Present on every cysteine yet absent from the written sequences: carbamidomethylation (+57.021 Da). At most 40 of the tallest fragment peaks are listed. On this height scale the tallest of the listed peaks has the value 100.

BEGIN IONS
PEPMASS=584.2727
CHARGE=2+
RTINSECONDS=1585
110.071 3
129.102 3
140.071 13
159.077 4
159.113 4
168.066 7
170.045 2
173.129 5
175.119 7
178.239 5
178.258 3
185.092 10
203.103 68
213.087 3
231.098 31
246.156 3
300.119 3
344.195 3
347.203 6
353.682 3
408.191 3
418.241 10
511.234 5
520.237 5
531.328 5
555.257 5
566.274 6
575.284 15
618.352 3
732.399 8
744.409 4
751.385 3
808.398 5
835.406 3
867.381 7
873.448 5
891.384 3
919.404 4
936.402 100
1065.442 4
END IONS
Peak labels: 408.191 [y_3+ +NM(ox)K], 555.257 [y_4+ +F], 751.385 [y_6+ +PV], 808.398 [y_7+ +G], 231.098 [b_2+ +TE], 129.102 [y_1-H2O+], 344.195 [y_3-CH4SO+], 744.409 [y_7-CH4SO+], 873.448 [y_8-CH4SO+], 213.087 [b_2-H2O+], 203.103 [a_2+]
Likeliest peptide: TEEGPVFNM(ox)K (prob. 99%)
Modifications: oxidation on M9 | Calculated monoisotopic mass: 1166.5278 Da | Share of listed intensity explained: 34% | Residues the ladder does not order: T1-E2, P5-V6, N8-K10

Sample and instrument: Species of origin: Moorella thermoacetica ATCC 39073. Sample details: strain: ATCC 39073. Peptides were generated by digestion with trypsin. Spectra were recorded on Orbitrap Fusion Lumos using HCD fragmentation.